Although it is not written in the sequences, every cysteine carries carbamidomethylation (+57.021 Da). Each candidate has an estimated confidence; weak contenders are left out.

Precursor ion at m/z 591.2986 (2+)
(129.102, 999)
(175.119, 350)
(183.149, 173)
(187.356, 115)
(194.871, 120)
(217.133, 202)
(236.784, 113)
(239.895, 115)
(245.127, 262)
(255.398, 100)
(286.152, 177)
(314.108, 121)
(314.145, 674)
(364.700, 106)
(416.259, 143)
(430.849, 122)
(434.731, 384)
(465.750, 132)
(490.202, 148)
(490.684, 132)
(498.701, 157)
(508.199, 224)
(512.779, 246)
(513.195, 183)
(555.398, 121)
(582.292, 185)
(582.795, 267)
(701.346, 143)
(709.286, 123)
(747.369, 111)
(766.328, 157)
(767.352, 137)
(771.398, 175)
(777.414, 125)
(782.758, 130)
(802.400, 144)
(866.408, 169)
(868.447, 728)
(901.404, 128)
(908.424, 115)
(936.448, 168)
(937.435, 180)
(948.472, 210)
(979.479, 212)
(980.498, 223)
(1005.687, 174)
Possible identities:
1) [Formyl]-ERPPEEVAAR (prob. 0.75)
Measured neutral mass: 1180.583 Da
Fragment ions:
175.119  y1
286.152  a2
314.145  b2
416.259  y4
434.731  y8^2+
512.779  y9^2+
582.292  precursor-H2O^2+
582.795  precursor-NH3^2+
766.328  b6
771.398  y7
868.447  y8
936.448  b8

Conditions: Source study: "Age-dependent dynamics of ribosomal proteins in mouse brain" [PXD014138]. Sample organism: Mus musculus. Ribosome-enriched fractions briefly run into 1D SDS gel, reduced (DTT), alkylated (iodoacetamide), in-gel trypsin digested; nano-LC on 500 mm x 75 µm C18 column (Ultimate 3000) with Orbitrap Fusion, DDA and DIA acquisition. Sample details: strain: CD-1 IGS. enzyme=trypsin. Instrument used: Orbitrap Fusion.